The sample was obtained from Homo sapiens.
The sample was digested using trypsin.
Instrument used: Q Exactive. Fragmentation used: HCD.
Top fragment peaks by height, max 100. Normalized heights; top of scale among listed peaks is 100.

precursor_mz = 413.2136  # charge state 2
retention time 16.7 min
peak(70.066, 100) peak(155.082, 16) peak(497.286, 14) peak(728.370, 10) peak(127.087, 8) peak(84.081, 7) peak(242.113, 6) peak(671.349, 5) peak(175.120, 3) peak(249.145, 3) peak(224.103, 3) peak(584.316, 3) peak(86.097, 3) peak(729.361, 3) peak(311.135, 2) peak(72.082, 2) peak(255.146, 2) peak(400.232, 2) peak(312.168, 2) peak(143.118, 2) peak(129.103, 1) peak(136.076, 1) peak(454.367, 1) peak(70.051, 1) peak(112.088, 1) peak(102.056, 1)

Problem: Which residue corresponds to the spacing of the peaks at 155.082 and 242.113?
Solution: gap=87.031; residue=serine (S); residue mass=87.032

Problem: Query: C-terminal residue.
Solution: Arginine (R)

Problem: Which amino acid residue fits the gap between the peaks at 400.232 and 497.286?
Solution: The gap equals 97.054 and corresponds to proline (P), which has a residue mass of 97.053.

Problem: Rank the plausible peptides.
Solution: PGSSPAGPR [99%]

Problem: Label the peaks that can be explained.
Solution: imm. P at 70.066 | b2 at 155.082 | y5 at 497.286 | y8 at 728.370 | a2 at 127.087 | b3 at 242.113 | y7 at 671.349 | y1 at 175.120 | y5(2+) at 249.145 | b3-18 at 224.103 | y6 at 584.316 | b4-18 at 311.135 | y2-17 at 255.146 | y4 at 400.232 | y3-17 at 312.168 | imm. R-17 at 112.088

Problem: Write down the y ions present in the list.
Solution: y1, y4, y5, y6, y7 and y8.

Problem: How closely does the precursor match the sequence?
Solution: The m/z calculates to 413.2143, so the error is -1.7 ppm.